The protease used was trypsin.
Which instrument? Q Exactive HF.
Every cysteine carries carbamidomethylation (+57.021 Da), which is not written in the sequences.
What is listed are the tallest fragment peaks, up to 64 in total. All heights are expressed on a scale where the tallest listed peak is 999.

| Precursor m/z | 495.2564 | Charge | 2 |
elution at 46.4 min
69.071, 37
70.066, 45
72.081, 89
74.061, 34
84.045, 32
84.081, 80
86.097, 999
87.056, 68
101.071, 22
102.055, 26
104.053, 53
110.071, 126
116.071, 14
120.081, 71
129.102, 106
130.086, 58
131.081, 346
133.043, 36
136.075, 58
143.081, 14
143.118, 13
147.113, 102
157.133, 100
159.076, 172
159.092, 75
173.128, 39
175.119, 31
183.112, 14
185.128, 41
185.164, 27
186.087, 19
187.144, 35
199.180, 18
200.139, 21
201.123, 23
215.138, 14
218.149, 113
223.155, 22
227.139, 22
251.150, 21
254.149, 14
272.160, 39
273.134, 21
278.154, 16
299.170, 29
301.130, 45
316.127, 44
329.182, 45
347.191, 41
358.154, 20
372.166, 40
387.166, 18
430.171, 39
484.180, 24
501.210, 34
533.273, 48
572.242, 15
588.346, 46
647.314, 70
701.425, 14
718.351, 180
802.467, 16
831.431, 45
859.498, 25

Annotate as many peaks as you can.
y1+ +K: 147.113
y2+ +A: 218.149
y3+ +E: 347.191
y4+ +W: 533.273
y5+ +N: 647.314
y6+ +A: 718.351
y7+ +I: 831.431
b2+ +SA: 159.076
b3+ +I: 272.160
y1-H2O+: 129.102
y1-NH3+: 130.086
y2-H2O+: 200.139
y2-NH3+: 201.123
y3-H2O+: 329.182
b3-H2O+: 254.149
a2+: 131.081
int. AI-CO: 157.133
int. AI: 185.128
int. AN: 186.087
int. NW-CO: 273.134
int. IAN: 299.170
int. NW: 301.130
int. WE: 316.127
int. ANW: 372.166
int. WEA: 387.166
int. NWE: 430.171
int. ANWE: 501.210
immonium E-H2O: 84.045
immonium K-NH3: 84.081
immonium L/I: 86.097
immonium N: 87.056
immonium E: 102.055
immonium W: 159.092

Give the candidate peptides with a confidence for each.
SAIANWEAK
Conf.: 0.99

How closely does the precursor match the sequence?
The expected m/z is 495.2562, making the error +0.5 ppm.

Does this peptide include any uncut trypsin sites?
There are none.

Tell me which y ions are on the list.
y1, y2, y3, y4, y5, y6 and y7.